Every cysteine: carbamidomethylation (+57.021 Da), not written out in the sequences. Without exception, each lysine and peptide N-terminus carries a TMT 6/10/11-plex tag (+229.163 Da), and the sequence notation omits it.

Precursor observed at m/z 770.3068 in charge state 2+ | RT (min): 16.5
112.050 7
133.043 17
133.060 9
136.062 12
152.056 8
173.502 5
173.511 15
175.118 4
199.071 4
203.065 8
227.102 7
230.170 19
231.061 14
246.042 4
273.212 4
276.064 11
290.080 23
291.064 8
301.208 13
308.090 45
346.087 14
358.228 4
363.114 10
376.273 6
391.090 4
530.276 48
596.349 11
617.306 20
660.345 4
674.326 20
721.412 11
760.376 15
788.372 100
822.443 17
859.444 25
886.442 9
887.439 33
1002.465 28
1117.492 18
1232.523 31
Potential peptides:
1. AGGDSGNVDDDCE (firm)
Modified residues: only the fixed ones; Molecular formula: C55[13C]4H91N16[15N]O29S; Bonds covered: 10 of 12; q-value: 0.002; Taxon: Homo sapiens; Peptide ends: one end was not made by the enzyme
Ions assigned: 133.043 imm. C(cam); 203.065 int. DS; 230.170 intact tag; 231.061 int. DD; 273.212 a1; 276.064 int. DC; 290.080 y2-H2O; 301.208 b1; 308.090 y2; 346.087 int. DDD; 358.228 b2; 391.090 int. DDC; 530.276 b4; 617.306 b5; 674.326 b6; 760.376 a7; 788.372 b7; 859.444 a8; 887.439 b8; 1002.465 b9; 1117.492 b10; 1232.523 b11

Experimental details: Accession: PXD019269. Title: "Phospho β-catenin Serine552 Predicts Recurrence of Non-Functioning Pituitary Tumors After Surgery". The sample analysed here came from Homo sapiens. Conditions of this sample: material: pituitary tumour tissue; clinical group: non-functioning pituitary tumour; extract: TiO2 phosphopeptide enrichment; tmt channels: non-invasive/non-recurrent (126), invasive (127, 129), recurrent (130); fraction: bRPLC fraction 10. enzyme=trypsin. The fragmentation method was HCD, and the measurements were made on LTQ Orbitrap.